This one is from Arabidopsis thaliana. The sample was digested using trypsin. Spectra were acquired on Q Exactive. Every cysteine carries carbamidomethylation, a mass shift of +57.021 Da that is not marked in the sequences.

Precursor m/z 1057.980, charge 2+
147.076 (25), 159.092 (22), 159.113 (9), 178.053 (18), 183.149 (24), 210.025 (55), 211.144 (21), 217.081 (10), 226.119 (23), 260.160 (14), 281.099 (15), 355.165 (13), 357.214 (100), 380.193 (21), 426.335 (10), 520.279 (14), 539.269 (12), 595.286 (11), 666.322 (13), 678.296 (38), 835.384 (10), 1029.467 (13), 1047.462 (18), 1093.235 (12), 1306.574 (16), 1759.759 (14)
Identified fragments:
147.076: y1
260.160: y2
357.214: y3
520.279: y4
1029.467: y19^2
1306.574: b13
226.119: b3-H2O
355.165: b4-H2O
Suggested sequence: GVSEDTGKCGIAMMASYPLQ
Confidence in the match: strong
Theoretical neutral mass: 2113.9482 Da; Cleavages seen: 6 of 19; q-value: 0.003; Precursor neutral mass: 2113.945 Da; Order not shown by the fragments: V2-M13, M14-S16